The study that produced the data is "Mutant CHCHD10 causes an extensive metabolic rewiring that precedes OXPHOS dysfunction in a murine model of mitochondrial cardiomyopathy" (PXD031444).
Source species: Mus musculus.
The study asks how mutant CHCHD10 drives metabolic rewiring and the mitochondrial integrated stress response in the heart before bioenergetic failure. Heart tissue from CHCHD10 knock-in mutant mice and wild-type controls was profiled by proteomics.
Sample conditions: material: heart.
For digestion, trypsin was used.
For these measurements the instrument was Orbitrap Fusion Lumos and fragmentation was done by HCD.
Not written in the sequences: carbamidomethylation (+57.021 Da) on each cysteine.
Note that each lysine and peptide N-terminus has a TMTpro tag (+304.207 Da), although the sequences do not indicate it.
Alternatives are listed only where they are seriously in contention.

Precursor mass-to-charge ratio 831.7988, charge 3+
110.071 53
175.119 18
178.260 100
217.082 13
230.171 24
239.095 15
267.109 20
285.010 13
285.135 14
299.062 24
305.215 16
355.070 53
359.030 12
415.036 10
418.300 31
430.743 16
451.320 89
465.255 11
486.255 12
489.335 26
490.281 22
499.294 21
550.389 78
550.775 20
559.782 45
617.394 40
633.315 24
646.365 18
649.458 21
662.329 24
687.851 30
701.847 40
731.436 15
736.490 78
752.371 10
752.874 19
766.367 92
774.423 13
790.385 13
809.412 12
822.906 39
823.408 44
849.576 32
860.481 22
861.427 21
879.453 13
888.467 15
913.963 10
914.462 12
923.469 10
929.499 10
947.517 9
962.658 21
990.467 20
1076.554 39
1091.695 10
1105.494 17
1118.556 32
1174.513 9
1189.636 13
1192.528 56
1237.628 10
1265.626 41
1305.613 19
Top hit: GHFQNTEFHELISVVK
Confidence: 0.99
Chemical formula: C102[13C]14H179N25[15N]4O31 | Explained intensity: 55% | Bond coverage: 13 of 15 | From protein: Serine hydrolase RBBP9 (Rbbp9, O88851) | Location: 164-179 | Taxon: Mus musculus | Residues the ladder does not order: G1-H2, T6-E7
Peak annotations: y_1 = 451.320, y_2 = 550.389, y_3 = 649.458, y_4 = 736.490, y_5 = 849.576, y_6 = 962.658, y_7 = 1091.695, y_12^2 = 860.481, b_2 = 499.294, b_3 = 646.365, b_4 = 774.423, b_5 = 888.467, b_7 = 1118.556, b_7^2 = 559.782, b_8 = 1265.626, b_8^2 = 633.315, b_9^2 = 701.847, b_10^2 = 766.367, b_11^2 = 822.906, b_12^2 = 879.453, b_6-H2O^2 = 486.255, b_7-H2O^2 = 550.775, b_13-H2O^2 = 913.963, b_13-NH3^2 = 914.462, a_8 = 1237.628, int. HE = 267.109, int. HF = 285.135, immonium H = 110.071, whole tag = 305.215, b_11^2 iso1 = 823.408